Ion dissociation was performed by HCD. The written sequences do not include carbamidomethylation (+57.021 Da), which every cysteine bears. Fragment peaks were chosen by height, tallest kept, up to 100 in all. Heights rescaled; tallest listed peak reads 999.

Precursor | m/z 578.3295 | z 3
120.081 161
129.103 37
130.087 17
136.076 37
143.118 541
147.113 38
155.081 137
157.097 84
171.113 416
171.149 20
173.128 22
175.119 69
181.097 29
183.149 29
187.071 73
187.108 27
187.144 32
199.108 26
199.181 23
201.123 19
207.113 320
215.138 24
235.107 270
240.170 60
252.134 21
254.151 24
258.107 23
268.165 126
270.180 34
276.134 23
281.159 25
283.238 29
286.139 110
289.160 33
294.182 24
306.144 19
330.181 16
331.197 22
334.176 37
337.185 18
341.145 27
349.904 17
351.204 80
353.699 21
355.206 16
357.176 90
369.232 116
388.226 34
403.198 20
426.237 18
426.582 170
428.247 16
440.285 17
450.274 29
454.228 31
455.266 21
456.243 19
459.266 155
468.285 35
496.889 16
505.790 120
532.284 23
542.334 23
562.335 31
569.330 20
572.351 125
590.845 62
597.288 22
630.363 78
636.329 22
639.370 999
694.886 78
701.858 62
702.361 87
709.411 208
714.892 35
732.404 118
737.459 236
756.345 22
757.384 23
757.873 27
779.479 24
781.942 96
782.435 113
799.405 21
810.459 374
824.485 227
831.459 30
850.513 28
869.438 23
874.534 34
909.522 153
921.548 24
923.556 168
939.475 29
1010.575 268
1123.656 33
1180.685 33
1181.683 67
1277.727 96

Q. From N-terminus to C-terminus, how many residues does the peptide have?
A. The peptide has 17 residues.

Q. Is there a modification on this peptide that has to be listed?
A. No, none.

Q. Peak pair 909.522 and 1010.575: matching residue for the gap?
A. A gap of 101.053 fits threonine (T), residue mass 101.048.

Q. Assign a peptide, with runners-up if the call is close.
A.
1. AVVGEPGITVTHLAVNR [0.99]

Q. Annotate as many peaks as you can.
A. y(12)²⁺ 639.370 | a(2) 143.118 | b(2) 171.113 | y(7) 810.459 | y(9) 1010.575 | y(6) 709.411 | y(4) 459.266 | y(8) 909.522 | internal-PG 155.081 | internal-PGI 268.165 | y(5) 572.351 | y(9)²⁺ 505.790 | y(14)²⁺ 732.404 | internal-VGE 286.139 | y(12) 1277.727 | y(15)²⁺ 781.942 | internal-VG 157.097 | y(12)-H2O²⁺ 630.363 | y(13)-H2O²⁺ 694.886 | internal-GE 187.071 | y(1) 175.119 | y(11)²⁺ 590.845 | internal-VG-CO 129.103 | internal-PGITV 468.285 | y(3) 388.226 | b(3) 270.180 | y(2) 289.160 | y(11) 1180.685 | y(10) 1123.656 | internal-IT-CO 187.144 | y(10)²⁺ 562.335 | y(16)²⁺ 831.459 | internal-GEPG 341.145 | internal-IT 215.138 | internal-TV-CO 173.128 | y(8)²⁺ 455.266 | internal-PGITVT 569.330 | internal-TV 201.123 | b(5) 456.243 | a(5) 428.247 | y(6)²⁺ 355.206